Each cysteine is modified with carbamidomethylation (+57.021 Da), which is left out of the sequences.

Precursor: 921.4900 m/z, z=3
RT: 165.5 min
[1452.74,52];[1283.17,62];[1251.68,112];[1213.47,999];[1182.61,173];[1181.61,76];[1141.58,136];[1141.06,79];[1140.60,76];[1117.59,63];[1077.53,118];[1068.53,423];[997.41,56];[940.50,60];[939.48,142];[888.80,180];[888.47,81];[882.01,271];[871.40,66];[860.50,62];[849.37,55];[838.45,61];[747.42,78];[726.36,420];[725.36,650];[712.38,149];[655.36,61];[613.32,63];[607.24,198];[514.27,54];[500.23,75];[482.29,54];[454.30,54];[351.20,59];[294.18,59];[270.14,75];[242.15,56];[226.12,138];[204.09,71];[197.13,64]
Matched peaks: {"294.18": "y(2)", "514.27": "y(4)", "725.36": "y(6)", "838.45": "y(7)", "939.48": "y(8)", "1068.53": "y(9)", "1181.61": "y(10)", "655.36": "y(11)²⁺", "712.38": "y(12)²⁺", "1140.60": "y(19)²⁺", "1283.17": "y(22)²⁺", "197.13": "b(2)", "482.29": "b(5)", "747.42": "b(7)", "860.50": "b(8)", "1251.68": "b(11)", "1452.74": "b(13)", "351.20": "b(4)-H2O", "454.30": "a(5)", "270.14": "internal PTA", "1182.61": "y(10) iso1"}
Sequence: VPTAIHQLYLDSNKIETIPNGYFK via the M+1 peak
How sure: 90%
Molecular formula: C128H197N31O37
Bond coverage: 14 of 23
Organism: Homo sapiens
Precursor neutral mass: 2761.448 Da (M+1 peak)

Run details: Biological source: Homo sapiens. The sample: material: saphenous vein tissue; clinical group: normal saphenous vein; extract: 4 M guanidine hydrochloride extract. Proteins were subjected to digestion with trypsin. Ion dissociation was performed by HCD.